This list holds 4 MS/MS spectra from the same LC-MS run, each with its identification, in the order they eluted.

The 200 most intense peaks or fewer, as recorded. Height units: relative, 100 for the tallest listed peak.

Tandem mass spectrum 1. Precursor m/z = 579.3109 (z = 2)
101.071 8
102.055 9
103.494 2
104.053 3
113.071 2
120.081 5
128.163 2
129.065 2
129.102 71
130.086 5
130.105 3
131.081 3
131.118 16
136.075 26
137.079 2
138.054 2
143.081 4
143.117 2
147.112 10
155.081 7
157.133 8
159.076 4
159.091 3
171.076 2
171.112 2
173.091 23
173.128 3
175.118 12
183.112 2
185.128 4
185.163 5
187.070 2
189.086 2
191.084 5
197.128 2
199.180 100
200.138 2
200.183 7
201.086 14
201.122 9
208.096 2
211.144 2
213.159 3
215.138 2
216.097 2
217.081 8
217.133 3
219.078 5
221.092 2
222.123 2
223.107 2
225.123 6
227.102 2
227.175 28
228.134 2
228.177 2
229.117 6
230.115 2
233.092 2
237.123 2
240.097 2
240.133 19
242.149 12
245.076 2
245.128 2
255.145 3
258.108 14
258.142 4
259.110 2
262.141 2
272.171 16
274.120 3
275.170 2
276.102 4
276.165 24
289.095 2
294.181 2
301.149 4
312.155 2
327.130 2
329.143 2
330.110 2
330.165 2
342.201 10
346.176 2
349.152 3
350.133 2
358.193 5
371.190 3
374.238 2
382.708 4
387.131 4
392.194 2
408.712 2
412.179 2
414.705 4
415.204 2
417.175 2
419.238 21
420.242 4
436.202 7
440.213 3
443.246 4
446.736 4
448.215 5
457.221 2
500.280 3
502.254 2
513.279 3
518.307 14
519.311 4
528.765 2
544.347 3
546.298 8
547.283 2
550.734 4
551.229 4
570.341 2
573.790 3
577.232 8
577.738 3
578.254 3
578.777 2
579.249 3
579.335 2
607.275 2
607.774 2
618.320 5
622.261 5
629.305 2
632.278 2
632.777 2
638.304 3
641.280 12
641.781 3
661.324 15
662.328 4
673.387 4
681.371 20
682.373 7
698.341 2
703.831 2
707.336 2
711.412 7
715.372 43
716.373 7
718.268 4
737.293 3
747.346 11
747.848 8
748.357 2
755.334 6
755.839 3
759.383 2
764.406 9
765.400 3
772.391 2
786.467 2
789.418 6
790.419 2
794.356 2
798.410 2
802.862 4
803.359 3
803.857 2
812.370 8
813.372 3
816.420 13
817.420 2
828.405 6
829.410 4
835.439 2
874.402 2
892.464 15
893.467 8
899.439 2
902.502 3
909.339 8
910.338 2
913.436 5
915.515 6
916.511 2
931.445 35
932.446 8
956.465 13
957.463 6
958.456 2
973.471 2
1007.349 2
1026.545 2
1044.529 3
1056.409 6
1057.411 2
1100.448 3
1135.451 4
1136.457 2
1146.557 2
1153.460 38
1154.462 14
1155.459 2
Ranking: {"LIDTPGIGDTR": "99%"}
Modified residues: none; Molecular formula: C49H84N14O18; Mass error: -1.3 ppm; Bond coverage: 8 of 10
What each peak is:
y(1): 175.118
a(2): 199.180
a(2) isotope: 200.183
b(2): 227.175
int GIG: 228.134
b(2) isotope: 228.177
y(2): 276.165
y(6)-NH3(2+): 301.149
int IDT-H2O: 312.155
int IDT: 330.165
b(3): 342.201
y(7)(2+): 358.193
y(8)(2+): 408.712
int PGIGD: 440.213
b(4): 443.246
y(4): 448.215
y(9)-H2O(2+): 457.221
y(6): 618.320
y(7)-NH3: 698.341
y(7): 715.372
y(7) isotope: 716.373
y(8)-H2O: 798.410
y(8): 816.420
y(8) isotope: 817.420
y(9)-H2O: 913.436
y(9): 931.445
y(9) isotope: 932.446
y(10): 1044.529
Further peaks fit a co-eluting peptide: LIVEKPFGDDADSSDK/3 at m/z 579.28, with y(1) 147.112, y(2) 262.141, y(4) 436.202, y(5) 551.229, y(6) 622.261, y(7) 737.293, y(9) 909.339, y(10) 1056.409, y(11) 1153.460

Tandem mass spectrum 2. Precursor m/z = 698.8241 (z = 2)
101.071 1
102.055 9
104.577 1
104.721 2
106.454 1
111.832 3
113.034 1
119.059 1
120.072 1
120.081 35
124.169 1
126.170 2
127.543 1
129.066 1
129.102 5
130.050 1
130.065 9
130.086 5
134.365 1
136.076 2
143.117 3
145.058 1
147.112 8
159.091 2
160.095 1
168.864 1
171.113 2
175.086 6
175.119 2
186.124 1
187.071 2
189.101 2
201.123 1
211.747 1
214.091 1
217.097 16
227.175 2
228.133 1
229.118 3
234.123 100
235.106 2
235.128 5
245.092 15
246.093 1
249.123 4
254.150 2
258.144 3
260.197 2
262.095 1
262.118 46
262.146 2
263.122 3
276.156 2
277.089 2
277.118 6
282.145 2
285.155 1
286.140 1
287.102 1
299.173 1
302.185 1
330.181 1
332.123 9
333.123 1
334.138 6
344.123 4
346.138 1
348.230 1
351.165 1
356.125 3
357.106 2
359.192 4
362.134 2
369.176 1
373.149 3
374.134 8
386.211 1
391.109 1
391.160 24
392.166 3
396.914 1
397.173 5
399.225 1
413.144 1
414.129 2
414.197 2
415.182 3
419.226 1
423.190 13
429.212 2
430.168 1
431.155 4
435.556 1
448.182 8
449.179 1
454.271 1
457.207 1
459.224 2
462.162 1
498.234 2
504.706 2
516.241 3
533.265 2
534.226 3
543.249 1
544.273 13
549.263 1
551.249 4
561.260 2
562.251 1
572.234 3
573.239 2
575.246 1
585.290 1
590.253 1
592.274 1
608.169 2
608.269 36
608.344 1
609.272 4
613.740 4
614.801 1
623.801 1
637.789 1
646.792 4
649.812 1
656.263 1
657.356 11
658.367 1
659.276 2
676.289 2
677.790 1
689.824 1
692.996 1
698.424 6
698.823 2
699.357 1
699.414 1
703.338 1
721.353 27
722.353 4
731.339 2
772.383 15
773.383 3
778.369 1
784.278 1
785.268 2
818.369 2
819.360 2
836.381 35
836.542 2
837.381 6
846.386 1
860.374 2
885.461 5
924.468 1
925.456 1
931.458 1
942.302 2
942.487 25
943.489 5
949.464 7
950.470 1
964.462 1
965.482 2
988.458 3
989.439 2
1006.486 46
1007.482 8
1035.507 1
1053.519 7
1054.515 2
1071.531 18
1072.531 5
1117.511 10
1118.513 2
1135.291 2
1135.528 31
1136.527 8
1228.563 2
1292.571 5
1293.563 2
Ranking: {"NFEGLDLGQM[Oxidation]EK": "99%"}
Modified residues: oxidation on M10; Molecular formula: C59H93N15O22S; Mass error: -0.3 ppm; Bond coverage: 10 of 11
What each peak is:
immonium Q: 101.071
immonium E: 102.055
immonium F: 120.081
y(1)-H2O: 129.102
y(1)-NH3: 130.086
int GL-CO: 143.117
y(1): 147.112
int GL: 171.113
int EG: 187.071
int LD-CO: 201.123
int LD: 229.118
a(2): 234.123
a(2) isotope: 235.128
b(2)-NH3: 245.092
b(2)-NH3 isotope: 246.093
int FE-CO: 249.123
y(2)-H2O: 258.144
b(2): 262.118
b(2) isotope: 263.122
y(2): 276.156
int FE: 277.118
int GLD: 286.140
int LGQ: 299.173
int GQM[Oxidation]: 333.123
int FEG: 334.138
y(3)-CH4SO: 359.192
b(3)-H2O: 373.149
b(3)-NH3: 374.134
b(3): 391.160
b(3) isotope: 392.166
int GLDL: 399.225
int DLGQ: 414.197
int EGLD: 415.182
y(3): 423.190
b(4)-H2O: 430.168
b(4)-NH3: 431.155
b(4): 448.182
int GQM[Oxidation]E: 462.162
y(4)-NH3: 534.226
b(5)-H2O: 543.249
y(5)-CH4SO: 544.273
y(4): 551.249
b(5): 561.260
y(5)-H2O: 590.253
y(5): 608.269
y(5) isotope: 609.272
y(6)-CH4SO: 657.356
b(6): 676.289
precursor-H2O(2+): 689.824
precursor(2+): 698.823
y(6)-H2O: 703.338
y(6): 721.353
y(6) isotope: 722.353
y(7)-CH4SO: 772.383
y(7)-CH4SO isotope: 773.383
y(7)-H2O: 818.369
y(7)-NH3: 819.360
y(7): 836.381
y(7) isotope: 837.381
y(8)-CH4SO: 885.461
y(8)-H2O: 931.458
y(9)-CH4SO: 942.487
y(9)-CH4SO isotope: 943.489
y(8): 949.464
y(8) isotope: 950.470
y(9): 1006.486
y(9) isotope: 1007.482
y(10)-CH4SO: 1071.531
y(10)-CH4SO isotope: 1072.531
y(10)-H2O: 1117.511
y(10)-H2O isotope: 1118.513
y(10): 1135.528
y(10) isotope: 1136.527

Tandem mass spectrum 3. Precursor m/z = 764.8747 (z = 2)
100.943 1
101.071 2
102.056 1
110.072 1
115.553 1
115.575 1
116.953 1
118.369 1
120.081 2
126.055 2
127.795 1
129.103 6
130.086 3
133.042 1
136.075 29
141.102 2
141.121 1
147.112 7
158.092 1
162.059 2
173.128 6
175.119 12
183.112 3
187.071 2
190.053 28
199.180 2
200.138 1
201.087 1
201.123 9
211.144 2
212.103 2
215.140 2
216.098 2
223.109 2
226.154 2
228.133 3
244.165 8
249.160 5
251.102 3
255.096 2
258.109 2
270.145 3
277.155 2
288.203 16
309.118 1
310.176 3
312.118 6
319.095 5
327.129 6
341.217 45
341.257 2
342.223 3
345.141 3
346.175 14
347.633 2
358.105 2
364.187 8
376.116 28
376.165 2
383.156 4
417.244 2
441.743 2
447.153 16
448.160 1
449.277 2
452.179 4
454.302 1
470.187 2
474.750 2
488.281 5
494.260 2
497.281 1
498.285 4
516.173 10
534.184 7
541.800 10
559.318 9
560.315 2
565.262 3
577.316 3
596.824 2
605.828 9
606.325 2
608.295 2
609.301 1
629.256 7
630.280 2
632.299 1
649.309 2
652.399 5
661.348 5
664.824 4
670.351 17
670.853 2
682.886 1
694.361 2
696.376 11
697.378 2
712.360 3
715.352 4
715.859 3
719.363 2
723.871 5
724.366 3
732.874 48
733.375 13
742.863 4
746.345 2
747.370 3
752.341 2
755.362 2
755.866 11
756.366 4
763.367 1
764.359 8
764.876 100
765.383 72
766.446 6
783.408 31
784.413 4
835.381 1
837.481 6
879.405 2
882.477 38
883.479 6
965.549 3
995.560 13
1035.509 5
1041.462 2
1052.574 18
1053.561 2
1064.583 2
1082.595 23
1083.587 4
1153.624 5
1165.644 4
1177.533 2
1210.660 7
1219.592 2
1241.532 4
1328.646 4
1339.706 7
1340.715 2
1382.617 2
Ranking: {"[Acetyl]-M[Oxidation]EGASIVSHAAEIR": "99%"}
Modified residues: acetylation on the N-terminus and oxidation on M1; Molecular formula: C63H105N19O23S; Mass error: -0.2 ppm; Bond coverage: 13 of 13
What each peak is:
immonium E: 102.056
immonium H: 110.072
y(1)-NH3: 158.092
a(1): 162.059
y(1): 175.119
int EG: 187.071
b(1): 190.053
int AE: 201.087
int GAS: 216.098
b(2)-CH4SO: 255.096
int EGA: 258.109
y(2): 288.203
b(3)-CH4SO: 312.118
b(2): 319.095
int EGAS: 345.141
b(3)-H2O: 358.105
b(3): 376.116
b(4)-CH4SO: 383.156
y(3): 417.244
y(8)(2+): 441.743
b(4): 447.153
b(4) isotope: 448.160
b(5)-CH4SO: 470.187
y(4): 488.281
y(9)(2+): 498.285
b(5)-H2O: 516.173
b(5): 534.184
y(10)(2+): 541.800
y(5): 559.318
y(11)(2+): 577.316
y(12)-H2O(2+): 596.824
y(12)(2+): 605.828
y(12)(2+) isotope: 606.325
b(6)-H2O: 629.256
y(13)-H2O(2+): 661.348
y(13)(2+): 670.351
y(13)(2+) isotope: 670.853
y(6): 696.376
y(6) isotope: 697.378
precursor-CH4SO(2+): 732.874
precursor-CH4SO(2+) isotope: 733.375
precursor-H2O(2+): 755.866
precursor-H2O(2+) isotope: 756.366
precursor(2+): 764.876
precursor(2+) isotope: 765.383
y(7): 783.408
y(7) isotope: 784.413
y(8): 882.477
y(8) isotope: 883.479
y(9): 995.560
b(10): 1041.462
y(10)-H2O: 1064.583
y(10): 1082.595
y(11): 1153.624
y(12): 1210.660
b(12): 1241.532
Further peaks fit a co-eluting peptide: LSYLSQANPTLPPK/2 at m/z 764.92, with y(1) 147.112, b(2) 201.123, y(2) 244.165, y(3) 341.217, b(3) 364.187, y(4) 454.302, y(6) 652.399, y(7) 766.446, y(8) 837.481, y(10) 1052.574

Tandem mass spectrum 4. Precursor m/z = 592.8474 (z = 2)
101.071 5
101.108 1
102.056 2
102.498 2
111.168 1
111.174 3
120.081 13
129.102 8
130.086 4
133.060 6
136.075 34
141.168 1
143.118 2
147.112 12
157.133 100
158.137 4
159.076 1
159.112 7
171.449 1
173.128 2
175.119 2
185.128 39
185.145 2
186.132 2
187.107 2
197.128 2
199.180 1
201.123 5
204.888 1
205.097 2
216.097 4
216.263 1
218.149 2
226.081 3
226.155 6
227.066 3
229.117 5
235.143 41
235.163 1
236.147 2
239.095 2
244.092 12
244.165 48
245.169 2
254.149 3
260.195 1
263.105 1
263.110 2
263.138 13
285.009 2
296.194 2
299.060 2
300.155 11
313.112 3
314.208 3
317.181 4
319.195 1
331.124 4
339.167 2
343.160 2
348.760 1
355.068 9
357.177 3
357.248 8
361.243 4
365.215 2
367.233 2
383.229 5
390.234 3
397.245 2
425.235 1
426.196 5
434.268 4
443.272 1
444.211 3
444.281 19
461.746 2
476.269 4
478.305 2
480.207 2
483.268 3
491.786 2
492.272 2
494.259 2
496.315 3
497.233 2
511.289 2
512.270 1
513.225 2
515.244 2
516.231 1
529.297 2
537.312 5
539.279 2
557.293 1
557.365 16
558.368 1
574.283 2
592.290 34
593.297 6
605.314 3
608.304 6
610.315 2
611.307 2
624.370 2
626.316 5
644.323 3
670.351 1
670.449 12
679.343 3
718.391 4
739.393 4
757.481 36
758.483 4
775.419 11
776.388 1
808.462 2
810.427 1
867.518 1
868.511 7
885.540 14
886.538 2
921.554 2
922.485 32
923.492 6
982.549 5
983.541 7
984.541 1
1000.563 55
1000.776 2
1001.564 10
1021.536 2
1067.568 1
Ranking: {"ALDQSLLSLPK": "99%"}
Modified residues: none; Molecular formula: C53H93N13O17; Mass error: -0.8 ppm; Bond coverage: 9 of 10
What each peak is:
immonium Q: 101.071
immonium K: 101.108
y(1)-H2O: 129.102
y(1)-NH3: 130.086
y(1): 147.112
a(2): 157.133
a(2) isotope: 158.137
int SL-CO: 173.128
b(2): 185.128
b(2) isotope: 186.132
int SL: 201.123
int QS: 216.097
y(2)-H2O: 226.155
int LD: 229.117
int DQ: 244.092
y(2): 244.165
y(2) isotope: 245.169
int SLL-H2O: 296.194
b(3): 300.155
int DQS-H2O: 313.112
int SLL: 314.208
int DQS: 331.124
int LDQ: 357.177
y(3): 357.248
y(8)-H2O(2+): 434.268
y(8)(2+): 443.272
int LDQS: 444.211
y(4): 444.281
y(9)-H2O(2+): 491.786
y(9)-NH3(2+): 492.272
b(5)-H2O: 497.233
b(5): 515.244
y(5): 557.365
y(5) isotope: 558.368
b(6)-H2O: 610.315
b(6)-NH3: 611.307
y(6): 670.449
y(7): 757.481
y(7) isotope: 758.483
b(8)-H2O: 810.427
y(8)-NH3: 868.511
y(8): 885.540
y(8) isotope: 886.538
y(9)-H2O: 982.549
y(9)-NH3: 983.541
y(9)-NH3 isotope: 984.541
y(9): 1000.563
y(9) isotope: 1001.564
Further peaks fit a co-eluting peptide: YVFGIEDTLK/2 at m/z 592.81, with y(2) 260.195, b(2) 263.138, y(3) 361.243, y(4) 476.269, y(5) 605.314, y(6) 718.391, y(7) 775.419, y(8) 922.485

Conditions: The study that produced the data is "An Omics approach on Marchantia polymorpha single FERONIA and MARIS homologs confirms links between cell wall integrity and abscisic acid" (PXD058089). The sample material stems from Marchantia polymorpha. The study compares Marchantia polymorpha knock-down mutants of the FERONIA homolog (Mpfer-1) and the MARIS homolog (Mpmri-1) with wild-type Tak-1 and Tak-2 by transcriptomics and proteomics. It asks how these cell wall integrity components regulate defense and abscisic acid responses. Thalli with rhizoids ground, urea/DTT extraction, chloroform-methanol precipitation, trypsin digest; pooled library SCX StageTip fractionation; EASY-nLC 1200 C18 nanoLC, Q Exactive Plus, data-dependent Top15 HCD. The proteins were cleaved with trypsin. Which instrument and fragmentation? Q Exactive Plus and HCD.